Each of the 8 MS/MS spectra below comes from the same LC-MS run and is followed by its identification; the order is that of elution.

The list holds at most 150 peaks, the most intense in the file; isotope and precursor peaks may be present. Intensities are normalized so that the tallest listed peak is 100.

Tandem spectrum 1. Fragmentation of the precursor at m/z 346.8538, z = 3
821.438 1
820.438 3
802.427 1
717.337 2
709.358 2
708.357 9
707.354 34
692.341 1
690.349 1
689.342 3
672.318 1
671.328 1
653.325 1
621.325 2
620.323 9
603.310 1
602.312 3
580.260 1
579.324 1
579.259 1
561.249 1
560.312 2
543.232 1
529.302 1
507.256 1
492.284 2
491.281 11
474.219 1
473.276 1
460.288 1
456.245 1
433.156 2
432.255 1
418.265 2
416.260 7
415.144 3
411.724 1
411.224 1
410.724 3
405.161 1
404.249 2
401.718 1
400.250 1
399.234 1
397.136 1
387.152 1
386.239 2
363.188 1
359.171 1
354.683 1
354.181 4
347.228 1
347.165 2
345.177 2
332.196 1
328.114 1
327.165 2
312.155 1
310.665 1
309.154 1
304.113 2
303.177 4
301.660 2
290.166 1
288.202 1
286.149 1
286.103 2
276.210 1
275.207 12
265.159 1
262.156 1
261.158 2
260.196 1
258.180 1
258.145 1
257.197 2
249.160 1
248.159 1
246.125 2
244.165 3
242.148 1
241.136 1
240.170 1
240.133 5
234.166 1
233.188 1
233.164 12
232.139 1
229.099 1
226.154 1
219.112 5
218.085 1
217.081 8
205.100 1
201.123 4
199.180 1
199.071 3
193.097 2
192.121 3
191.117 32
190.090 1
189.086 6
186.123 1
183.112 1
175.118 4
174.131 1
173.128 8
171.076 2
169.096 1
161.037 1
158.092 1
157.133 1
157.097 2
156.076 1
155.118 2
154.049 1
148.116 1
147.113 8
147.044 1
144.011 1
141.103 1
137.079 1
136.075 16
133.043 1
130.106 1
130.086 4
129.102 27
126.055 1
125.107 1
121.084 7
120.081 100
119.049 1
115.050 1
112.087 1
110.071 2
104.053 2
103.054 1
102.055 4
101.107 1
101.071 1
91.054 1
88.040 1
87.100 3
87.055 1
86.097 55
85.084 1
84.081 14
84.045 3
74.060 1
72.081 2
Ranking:
#1 AFLSESEKK - very strong, 99%
Modifications: none
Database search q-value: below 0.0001
Measured neutral mass: 1037.540 Da
Labelled peaks: imm. F 120.081; imm. L/I 86.097; y6 707.354; a2 191.117; y1-H2O 129.102; imm. K-NH3 84.081; FL-CO internal 233.164; y2 275.207; y4 491.281; y6+i 708.357; y5 620.323; SE internal 217.081; y1 147.113; LS-CO internal 173.128; imm. F+i 121.084; SE-CO internal 189.086; EK-H2O internal 240.133; b2 219.112; y6^2 354.181; y1-NH3 130.086; LS internal 201.123; imm. E 102.055; y5-H2O 602.312; y7^2 410.724; imm. E-H2O 84.045; y7 820.438; SE-H2O internal 199.071; y6-H2O 689.342; imm. L/I+i 87.100; a2+i 192.121; FL internal 261.158; y2-H2O 257.197; y4+i 492.284; SES internal 304.113; SESE internal 433.156; y5+i 621.325; y5-H2O^2 301.660; y6-H2O^2 345.177; y3 404.249; y6+2i 709.358; SES-H2O internal 286.103; y3-H2O 386.239; y6^2+i 354.683; y2+i 276.210; EK internal 258.145; FL-CO internal+i 234.166; y7+i 821.438; imm. K 101.107; LS-H2O internal 183.112; y1-H2O+i 130.106; y5-H2O+i 603.310; y7^2+i 411.224; y1^2 74.060; ESEK internal 474.219; y2-NH3 258.180; y7-H2O^2 401.718; y6-H2O+i 690.349; y5^2 310.665; SE internal+i 218.085; EK-H2O internal+i 241.136; imm. K-NH3+i 85.084; y7-H2O 802.427; LS-CO internal+i 174.131; y1+i 148.116; b3 332.196; y7^2+2i 411.724; SE-CO internal+i 190.090

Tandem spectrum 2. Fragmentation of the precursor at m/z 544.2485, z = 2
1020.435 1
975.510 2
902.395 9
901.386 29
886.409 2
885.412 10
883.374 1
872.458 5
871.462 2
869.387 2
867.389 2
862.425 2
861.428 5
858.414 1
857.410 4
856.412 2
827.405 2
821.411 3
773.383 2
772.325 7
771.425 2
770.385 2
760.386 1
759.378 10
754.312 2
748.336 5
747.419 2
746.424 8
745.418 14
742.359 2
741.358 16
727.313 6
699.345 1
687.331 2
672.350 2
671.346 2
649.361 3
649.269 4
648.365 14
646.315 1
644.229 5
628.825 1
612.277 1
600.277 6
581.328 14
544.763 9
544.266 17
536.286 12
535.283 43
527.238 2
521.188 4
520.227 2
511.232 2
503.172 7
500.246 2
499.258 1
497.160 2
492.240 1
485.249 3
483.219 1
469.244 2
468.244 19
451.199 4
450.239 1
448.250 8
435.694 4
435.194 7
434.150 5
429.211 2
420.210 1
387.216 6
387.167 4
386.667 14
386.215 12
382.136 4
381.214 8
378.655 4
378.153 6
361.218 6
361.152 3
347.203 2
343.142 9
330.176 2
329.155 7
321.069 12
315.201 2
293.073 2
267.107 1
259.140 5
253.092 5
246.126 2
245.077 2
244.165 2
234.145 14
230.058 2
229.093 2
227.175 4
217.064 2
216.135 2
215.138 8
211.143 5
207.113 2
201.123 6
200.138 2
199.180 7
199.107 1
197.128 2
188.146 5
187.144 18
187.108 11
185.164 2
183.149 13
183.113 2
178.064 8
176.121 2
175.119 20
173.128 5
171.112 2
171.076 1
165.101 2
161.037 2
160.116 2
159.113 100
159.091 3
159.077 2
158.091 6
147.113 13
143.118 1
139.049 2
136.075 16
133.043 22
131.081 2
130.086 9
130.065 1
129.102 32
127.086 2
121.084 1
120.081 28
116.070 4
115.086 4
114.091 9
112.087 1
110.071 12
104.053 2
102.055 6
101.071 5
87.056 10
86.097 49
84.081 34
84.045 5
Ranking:
#1 SVC(cam)C(cam)LSFSK - very strong, 99%
Modifications: carbamidomethylation on C3 and carbamidomethylation on C4
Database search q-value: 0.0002
Measured neutral mass: 1086.482 Da
Labelled peaks: a2 159.113; imm. L/I 86.097; imm. K-NH3 84.081; y1-H2O 129.102; y7 901.386; imm. F 120.081; imm. C(cam) 133.043; y4 468.244; y6 741.358; y5 581.328; y2 234.145; y1 147.113; b2 187.108; C(cam)LS-H2O internal 343.142; y7+i 902.395; y1-NH3 130.086; y3 381.214; C(cam)C(cam)L internal 434.150; y7^2 451.199; C(cam)LS internal 361.152; y6+i 742.359; y2-H2O 216.135; a2+i 160.116; y4+i 469.244; imm. F+i 121.084; y4-H2O 450.239; y7-H2O 883.374

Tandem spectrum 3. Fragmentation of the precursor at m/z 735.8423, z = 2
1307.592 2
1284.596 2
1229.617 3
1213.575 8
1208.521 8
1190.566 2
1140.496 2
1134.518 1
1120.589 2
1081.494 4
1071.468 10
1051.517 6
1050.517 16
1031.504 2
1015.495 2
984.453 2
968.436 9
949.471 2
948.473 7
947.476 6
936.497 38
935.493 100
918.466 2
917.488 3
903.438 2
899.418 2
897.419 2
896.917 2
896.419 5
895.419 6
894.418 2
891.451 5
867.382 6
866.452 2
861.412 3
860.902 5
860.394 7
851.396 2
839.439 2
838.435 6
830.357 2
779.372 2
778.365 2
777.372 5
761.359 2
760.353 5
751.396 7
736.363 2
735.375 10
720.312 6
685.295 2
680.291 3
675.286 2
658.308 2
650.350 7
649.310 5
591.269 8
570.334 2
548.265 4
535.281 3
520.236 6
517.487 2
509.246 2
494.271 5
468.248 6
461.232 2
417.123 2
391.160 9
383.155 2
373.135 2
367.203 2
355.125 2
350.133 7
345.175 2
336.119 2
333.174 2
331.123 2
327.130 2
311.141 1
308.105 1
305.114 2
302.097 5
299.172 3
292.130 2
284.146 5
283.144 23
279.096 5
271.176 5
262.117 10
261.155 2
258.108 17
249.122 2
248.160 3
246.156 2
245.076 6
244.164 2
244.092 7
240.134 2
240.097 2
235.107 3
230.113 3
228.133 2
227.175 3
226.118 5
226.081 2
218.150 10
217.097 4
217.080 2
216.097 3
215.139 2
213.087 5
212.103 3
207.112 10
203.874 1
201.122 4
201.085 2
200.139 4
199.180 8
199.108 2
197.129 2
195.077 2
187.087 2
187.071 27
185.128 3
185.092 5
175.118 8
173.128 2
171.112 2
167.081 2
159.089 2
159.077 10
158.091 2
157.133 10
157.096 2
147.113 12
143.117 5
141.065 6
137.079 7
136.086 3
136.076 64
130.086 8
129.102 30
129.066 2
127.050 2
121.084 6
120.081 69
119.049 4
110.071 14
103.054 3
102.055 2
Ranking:
#1 GEAYDPSTGVFTAR - strong, 90%
Modifications: none
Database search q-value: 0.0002
Measured neutral mass: 1469.670 Da
Labelled peaks: y9 935.493; imm. F 120.081; imm. Y 136.076; y9+i 936.497; GV-CO internal 129.102; b2 187.071; b3 258.108; y10 1050.517; AY-CO internal 207.112; a2 159.077; y1 175.118; y11 1213.575; AYD internal 350.133; imm. Y+i 137.079; y7 751.396; y6 650.350; y9^2 468.248; y8 838.435; y10+i 1051.517; imm. F+i 121.084; y4 494.271; PS internal 185.092; YD internal 279.096; DP internal 213.087; AY internal 235.107; a3 230.113; y9-H2O 917.488; y9-NH3 918.466; imm. E 102.055; y8+i 839.439; y7-H2O^2 367.203; GV internal 157.096; EA internal 201.085; STGV internal 345.175; PS-H2O internal 167.081; y2 246.156; y1-NH3 158.091; FT internal 249.122; b3-H2O 240.097

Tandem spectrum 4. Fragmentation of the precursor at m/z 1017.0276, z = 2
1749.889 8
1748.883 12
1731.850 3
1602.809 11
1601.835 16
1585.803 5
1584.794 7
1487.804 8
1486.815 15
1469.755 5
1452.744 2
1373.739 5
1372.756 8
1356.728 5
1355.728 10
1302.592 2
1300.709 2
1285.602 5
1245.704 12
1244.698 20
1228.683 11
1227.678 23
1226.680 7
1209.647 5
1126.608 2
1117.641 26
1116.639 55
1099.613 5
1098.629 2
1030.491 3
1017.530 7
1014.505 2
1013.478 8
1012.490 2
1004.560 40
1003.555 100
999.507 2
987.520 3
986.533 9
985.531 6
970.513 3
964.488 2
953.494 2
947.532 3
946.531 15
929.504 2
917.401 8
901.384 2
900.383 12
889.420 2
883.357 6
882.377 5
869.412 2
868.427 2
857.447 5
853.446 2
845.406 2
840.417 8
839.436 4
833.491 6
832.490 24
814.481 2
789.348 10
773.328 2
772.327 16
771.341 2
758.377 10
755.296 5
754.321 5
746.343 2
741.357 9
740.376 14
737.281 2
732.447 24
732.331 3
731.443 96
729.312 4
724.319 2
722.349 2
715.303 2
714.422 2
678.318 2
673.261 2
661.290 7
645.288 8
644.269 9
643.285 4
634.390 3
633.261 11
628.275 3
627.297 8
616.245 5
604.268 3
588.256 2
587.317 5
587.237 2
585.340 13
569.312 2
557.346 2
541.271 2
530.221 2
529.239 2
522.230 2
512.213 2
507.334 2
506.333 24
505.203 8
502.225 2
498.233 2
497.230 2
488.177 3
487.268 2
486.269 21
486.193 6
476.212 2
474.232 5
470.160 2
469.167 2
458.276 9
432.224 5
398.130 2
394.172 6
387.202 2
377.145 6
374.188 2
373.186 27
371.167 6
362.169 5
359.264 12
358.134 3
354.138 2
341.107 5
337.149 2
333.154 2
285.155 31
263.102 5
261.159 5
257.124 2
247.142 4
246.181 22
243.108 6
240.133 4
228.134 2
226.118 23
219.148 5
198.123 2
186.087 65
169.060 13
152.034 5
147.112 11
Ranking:
#1 GQVFDNQQIGNTPQFIVK - very strong, 99%
Modifications: none
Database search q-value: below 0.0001
Measured neutral mass: 2032.041 Da
Labelled peaks: y9 1003.555; y6 731.443; b2 186.087; y10 1116.639; y9+i 1004.560; b3 285.155; PQF internal 373.186; y10+i 1117.641; y6+i 732.447; y7 832.490; y4 506.333; y11-NH3 1227.678; PQ internal 226.118; y2 246.181; PQFI internal 486.269; y11 1244.698; b7-NH3 772.327; y14 1601.835; y8 946.531; PQFIV internal 585.340; b2-NH3 169.060; y11+i 1245.704; b8-NH3 900.383; y3 359.264; y15 1748.883; y1 147.112; y11-NH3+i 1228.683; b7 789.348; y12-NH3 1355.728; b6-NH3 644.269; y9-NH3 986.533; FDNQ internal 505.203; b8 917.401; y15+i 1749.889; y12 1372.756; y11-H2O 1226.680; b6 661.290; y14-NH3 1584.794; FDN internal 377.145; DNQQ internal 486.193; y7+i 833.491; NQQ internal 371.167; NQ internal 243.108; TPQF internal 474.232; y14-NH3+i 1585.803; VFD internal 362.169; y10-NH3 1099.613; y12-NH3+i 1356.728; FI internal 261.159; FD internal 263.102; VF-CO internal 219.148; b4 432.224; b6-H2O 643.285; VF internal 247.142; y8+i 947.532; DNQ internal 358.134; y5 634.390; b9 1030.491; y10-H2O 1098.629; y4+i 507.334; b7-H2O 771.341; VFDN internal 476.212; y7-H2O 814.481; b7-NH3+i 773.328; b9-H2O 1012.490; QQ internal 257.124; PQFI internal+i 487.268; PQ-CO internal 198.123; b5-NH3 530.221; b5-H2O 529.239; b12 1302.592; y6-NH3 714.422; y8-NH3 929.504; a8 889.420; QV internal 228.134; b8-NH3+i 901.384; PQF internal+i 374.188

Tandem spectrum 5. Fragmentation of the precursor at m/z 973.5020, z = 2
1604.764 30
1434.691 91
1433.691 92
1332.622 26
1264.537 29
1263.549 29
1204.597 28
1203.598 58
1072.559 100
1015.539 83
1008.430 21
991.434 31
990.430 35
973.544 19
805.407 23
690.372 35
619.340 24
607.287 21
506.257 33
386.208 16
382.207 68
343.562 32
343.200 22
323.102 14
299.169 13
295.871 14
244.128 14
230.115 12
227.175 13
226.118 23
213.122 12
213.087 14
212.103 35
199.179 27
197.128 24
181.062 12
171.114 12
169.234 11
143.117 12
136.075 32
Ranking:
#1 AVQTITEMGPIDALTGNSK - very strong, 99%
Modifications: none
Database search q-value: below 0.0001
Measured neutral mass: 1944.989 Da
Labelled peaks: y11 1072.559; y14 1433.691; y14+i 1434.691; y10 1015.539; b4-H2O 382.207; y12 1203.598; y7 690.372; y5 506.257; y12+i 1204.597; y6 619.340; y8 805.407; QTI internal 343.200; b3 299.169; a2 143.117; b2 171.114

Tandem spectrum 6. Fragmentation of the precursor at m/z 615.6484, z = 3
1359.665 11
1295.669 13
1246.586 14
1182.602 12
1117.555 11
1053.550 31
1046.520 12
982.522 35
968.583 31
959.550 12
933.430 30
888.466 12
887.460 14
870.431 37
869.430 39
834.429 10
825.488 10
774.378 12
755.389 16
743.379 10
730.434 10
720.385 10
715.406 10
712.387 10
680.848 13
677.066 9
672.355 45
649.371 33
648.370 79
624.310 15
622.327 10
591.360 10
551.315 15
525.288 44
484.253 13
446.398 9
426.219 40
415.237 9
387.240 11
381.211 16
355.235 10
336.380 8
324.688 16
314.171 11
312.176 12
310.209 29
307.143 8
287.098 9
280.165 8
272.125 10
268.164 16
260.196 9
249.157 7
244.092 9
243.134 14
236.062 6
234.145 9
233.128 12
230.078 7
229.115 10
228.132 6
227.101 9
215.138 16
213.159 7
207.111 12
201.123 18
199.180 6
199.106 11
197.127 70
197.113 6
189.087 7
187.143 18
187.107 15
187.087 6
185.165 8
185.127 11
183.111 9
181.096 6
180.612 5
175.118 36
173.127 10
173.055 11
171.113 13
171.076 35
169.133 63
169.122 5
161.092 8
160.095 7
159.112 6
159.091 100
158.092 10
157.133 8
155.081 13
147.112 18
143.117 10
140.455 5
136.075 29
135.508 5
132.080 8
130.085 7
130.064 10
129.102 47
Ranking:
#1 TSTPVIEALNM(ox)FVNHR - very strong, 99%
Modifications: oxidation on M11
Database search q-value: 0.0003
Measured neutral mass: 1843.923 Da
Labelled peaks: y5 672.355; y4 525.288; y3 426.219; y7-CH4SO 869.430; y7-CH4SO+i 870.431; y1 175.118; y8-CH4SO 982.522; b2-H2O 171.076; y9-CH4SO 1053.550; y7 933.430; PVI internal 310.209; y6-CH4SO 755.389; y10 1246.586; y8 1046.520; y2 312.176; y10-CH4SO 1182.602; y9 1117.555; y11 1359.665; IEA internal 314.171; b3-H2O 272.125; y1-NH3 158.092; a2 161.092; b2 189.087

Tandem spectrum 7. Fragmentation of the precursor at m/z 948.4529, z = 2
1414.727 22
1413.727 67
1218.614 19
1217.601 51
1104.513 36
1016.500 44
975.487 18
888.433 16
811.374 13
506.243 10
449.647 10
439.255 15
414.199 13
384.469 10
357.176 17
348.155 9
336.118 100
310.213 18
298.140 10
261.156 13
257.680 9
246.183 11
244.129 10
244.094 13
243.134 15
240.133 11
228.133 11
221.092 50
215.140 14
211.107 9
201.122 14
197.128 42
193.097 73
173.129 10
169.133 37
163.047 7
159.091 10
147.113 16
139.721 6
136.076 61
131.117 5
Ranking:
#1 GYDFPVLESYTTYVNK - very strong, 99%
Modifications: none
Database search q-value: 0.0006
Measured neutral mass: 1894.891 Da
Labelled peaks: b3 336.118; a2 193.097; y12 1413.727; imm. Y 136.076; y10 1217.601; b2 221.092; PV internal 197.128; PV-CO internal 169.133; y9 1104.513; y12+i 1414.727; y10+i 1218.614; PVL internal 310.213; y8 975.487; y1 147.113; y7 888.433; LE internal 243.134; PVLE internal 439.255; LE-CO internal 215.140; y2 261.156; y2-NH3 244.129

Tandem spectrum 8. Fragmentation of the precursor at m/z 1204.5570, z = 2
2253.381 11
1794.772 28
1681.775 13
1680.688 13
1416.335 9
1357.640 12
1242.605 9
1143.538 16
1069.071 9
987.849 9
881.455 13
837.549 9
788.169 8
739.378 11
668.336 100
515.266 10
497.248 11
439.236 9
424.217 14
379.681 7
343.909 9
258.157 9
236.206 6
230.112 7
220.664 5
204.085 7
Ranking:
#1 AGTVWVNC(cam)YDVFDAAAPFGGYK - strong, 90%
Modifications: carbamidomethylation on C8
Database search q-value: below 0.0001
Measured neutral mass: 2407.099 Da
Labelled peaks: y6 668.336; y16 1794.772; y11 1143.538; y4 424.217; y9 881.455; y13 1357.640; y7 739.378; b5-H2O 497.248; b5 515.266; y12 1242.605; b3 230.112

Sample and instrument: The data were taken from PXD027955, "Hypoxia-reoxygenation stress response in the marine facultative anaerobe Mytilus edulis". Derived from Mytilus edulis. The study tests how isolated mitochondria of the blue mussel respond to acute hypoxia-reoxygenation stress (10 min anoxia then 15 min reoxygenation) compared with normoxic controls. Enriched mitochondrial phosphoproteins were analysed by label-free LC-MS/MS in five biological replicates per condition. Proteolytic enzyme: trypsin. Recorded on Q Exactive.